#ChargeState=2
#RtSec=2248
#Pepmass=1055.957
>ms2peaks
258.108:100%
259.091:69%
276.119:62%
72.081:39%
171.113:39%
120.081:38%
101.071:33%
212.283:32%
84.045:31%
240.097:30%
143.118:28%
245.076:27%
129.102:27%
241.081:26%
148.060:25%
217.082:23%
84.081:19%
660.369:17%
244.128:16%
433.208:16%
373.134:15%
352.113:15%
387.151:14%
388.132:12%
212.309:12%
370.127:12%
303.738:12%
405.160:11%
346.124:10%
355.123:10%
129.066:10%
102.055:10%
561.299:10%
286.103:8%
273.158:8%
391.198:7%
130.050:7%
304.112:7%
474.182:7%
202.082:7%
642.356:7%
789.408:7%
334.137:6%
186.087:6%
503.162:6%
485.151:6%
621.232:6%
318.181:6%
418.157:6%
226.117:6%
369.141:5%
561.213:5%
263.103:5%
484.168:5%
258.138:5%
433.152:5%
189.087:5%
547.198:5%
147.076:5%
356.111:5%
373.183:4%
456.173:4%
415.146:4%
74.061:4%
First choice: VAFDKVEEDAGQNSTDEQE
How sure: 99%
Modifications: none
Theoretical neutral mass: 2109.8975 Da
Share of listed intensity explained: 77%
Bonds covered: 10 of 18
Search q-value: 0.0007
Taxon: Fructobacillus tropaeoli
Order not fixed by the main ion series: V1-A2, E8-S14, T15-D16
Annotated peaks: 72.08 = immonium V | 74.06 = immonium T | 84.05 = immonium E-H2O | 84.08 = immonium K-NH3 | 101.07 = immonium Q | 102.06 = immonium E | 120.08 = immonium F | 129.07 = internal-AG | 130.05 = y1-H2O | 143.12 = a2 | 148.06 = y1 | 171.11 = b2 | 186.09 = internal-GQ | 189.09 = internal-ST | 202.08 = internal-NS | 217.08 = internal-TD | 244.13 = internal-DK | 245.08 = internal-ED | 258.11 = y2-H2O | 259.09 = y2-NH3 | 263.10 = internal-FD | 276.12 = y2 | 286.10 = internal-STD-H2O | 304.11 = internal-STD | 318.18 = b3 | 334.14 = internal-AFD | 346.12 = internal-TDE | 355.12 = internal-DEQ-H2O | 373.13 = internal-DEQ | 387.15 = y3-H2O | 388.13 = y3-NH3 | 391.20 = internal-FDK | 405.16 = y3 | 418.16 = internal-NSTD | 433.21 = b4 | 474.18 = internal-TDEQ | 503.16 = y4-NH3 | 561.30 = b5 | 621.23 = y5 | 642.36 = b6-H2O | 660.37 = b6 | 789.41 = b7

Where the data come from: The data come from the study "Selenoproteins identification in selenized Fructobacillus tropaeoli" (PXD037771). This sample is of Fructobacillus tropaeoli origin. Conditions of this sample: strain: CRL 2034; material: cell-free extract; medium: MRSf; time: 24 h growth; extract: size-exclusion chromatography selenium peak fraction, trypsin digest. The enzyme used for digestion was trypsin. Fragment spectra were generated by HCD and measured on Q Exactive HF.